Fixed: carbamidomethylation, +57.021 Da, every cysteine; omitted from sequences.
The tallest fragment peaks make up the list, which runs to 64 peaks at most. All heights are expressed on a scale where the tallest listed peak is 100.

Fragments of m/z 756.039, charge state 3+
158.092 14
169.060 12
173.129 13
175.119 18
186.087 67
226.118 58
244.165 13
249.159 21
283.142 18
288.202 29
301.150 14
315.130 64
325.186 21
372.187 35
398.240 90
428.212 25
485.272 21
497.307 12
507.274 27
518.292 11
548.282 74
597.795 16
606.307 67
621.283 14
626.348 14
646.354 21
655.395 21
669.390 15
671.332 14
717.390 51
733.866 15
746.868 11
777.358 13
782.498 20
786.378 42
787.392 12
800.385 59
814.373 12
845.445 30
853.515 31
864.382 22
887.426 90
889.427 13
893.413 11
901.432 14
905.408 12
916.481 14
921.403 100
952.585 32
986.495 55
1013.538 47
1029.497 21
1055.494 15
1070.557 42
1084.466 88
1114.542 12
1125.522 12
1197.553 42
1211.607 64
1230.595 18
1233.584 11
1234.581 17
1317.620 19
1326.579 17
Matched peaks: y2 +PK = 244.165 | y4 +PG = 398.240 | y5 +V = 497.307 | y5^2 = 249.159 | y6 +E = 626.348 | y7 +C = 786.378 | y8 +T = 887.426 | y9 +V = 986.495 | y10 +Q = 1114.542 | y11 +P = 1211.607 | y11^2 = 606.307 | y14^2 +PSA = 733.866 | b3 +ATQ = 301.150 | b4 +A = 372.187 | b5 +L = 485.272 | b7 +AD = 671.332 | b8 +E = 800.385 | b11 +PSA = 1055.494 | y11-NH3^2 = 597.795 | b3-H2O = 283.142 | PQV internal = 325.186
Top hit: ATQALADEPSAPQVTCEVPGPK
ID confidence: 99%
Elemental formula: C96H156N26O35S; Share of listed intensity explained: 37%; Cleavages seen: 14 of 21; From protein: (S)-3-amino-2-methylpropionate transaminase (A0A7M7LMN5); Protein positions: 22-43; Taxon: Nasonia vitripennis; Specificity: one end was not made by the enzyme; Order not fixed by the main ion series: A1-Q3, A6-D7, P9-A11, P19-G20, P21-K22

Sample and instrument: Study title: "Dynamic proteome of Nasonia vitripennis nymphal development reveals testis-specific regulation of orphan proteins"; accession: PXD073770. Organism(s): Nasonia vitripennis. The proteins underwent trypsin digestion. Acquisition instrument: Q Exactive HF.